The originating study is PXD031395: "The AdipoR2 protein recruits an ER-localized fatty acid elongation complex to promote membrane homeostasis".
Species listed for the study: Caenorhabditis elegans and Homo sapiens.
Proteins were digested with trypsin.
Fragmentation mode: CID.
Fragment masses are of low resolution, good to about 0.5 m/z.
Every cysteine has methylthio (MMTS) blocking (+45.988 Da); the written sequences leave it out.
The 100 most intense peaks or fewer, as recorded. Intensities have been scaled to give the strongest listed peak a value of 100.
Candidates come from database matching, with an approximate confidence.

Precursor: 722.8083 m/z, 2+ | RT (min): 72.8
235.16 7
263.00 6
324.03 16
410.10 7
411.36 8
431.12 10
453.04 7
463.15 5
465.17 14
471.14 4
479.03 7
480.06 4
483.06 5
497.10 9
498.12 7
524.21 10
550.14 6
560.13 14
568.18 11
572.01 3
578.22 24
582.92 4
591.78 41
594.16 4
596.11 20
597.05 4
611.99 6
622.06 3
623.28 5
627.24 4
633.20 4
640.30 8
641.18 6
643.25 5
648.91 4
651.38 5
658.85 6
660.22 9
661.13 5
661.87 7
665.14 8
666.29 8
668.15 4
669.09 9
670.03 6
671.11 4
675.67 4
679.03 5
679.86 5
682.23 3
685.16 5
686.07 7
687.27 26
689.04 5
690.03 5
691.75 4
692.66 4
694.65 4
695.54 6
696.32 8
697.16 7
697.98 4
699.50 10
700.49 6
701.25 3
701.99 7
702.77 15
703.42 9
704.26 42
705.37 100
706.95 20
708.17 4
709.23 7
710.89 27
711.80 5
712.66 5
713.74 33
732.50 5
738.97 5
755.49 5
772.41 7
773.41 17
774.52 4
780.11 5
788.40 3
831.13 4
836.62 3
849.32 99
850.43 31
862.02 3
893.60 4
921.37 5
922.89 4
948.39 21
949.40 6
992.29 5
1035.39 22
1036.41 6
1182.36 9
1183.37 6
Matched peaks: y2 = 324.03, y3 = 453.04, y4 = 524.21, y5 = 623.28, y7 = 849.32, y8 = 948.39, y9 = 1035.39, y10 = 1182.36, y10^2 = 591.78, b2 = 263.00, b3 = 410.10, b4 = 497.10, b5 = 596.11, b8 = 921.37, b4-H2O = 479.03, b5-H2O = 578.22, a5 = 568.18, parent-H2O^2 = 713.74, b5 isotope = 597.05, y7 isotope = 850.43, y8 isotope = 949.40, y9 isotope = 1036.41, y10 isotope = 1183.37
Putative IDs:
  ICFSVEPVAECR - 0.99
Mods: only the fixed ones
Molecular formula: C60H97N15O18S4
Calculated monoisotopic mass: 1443.6019 Da
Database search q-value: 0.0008
Observed mass: 1443.602 Da
Residues whose order the peaks leave open: I1-C2, E6-P7, C11-R12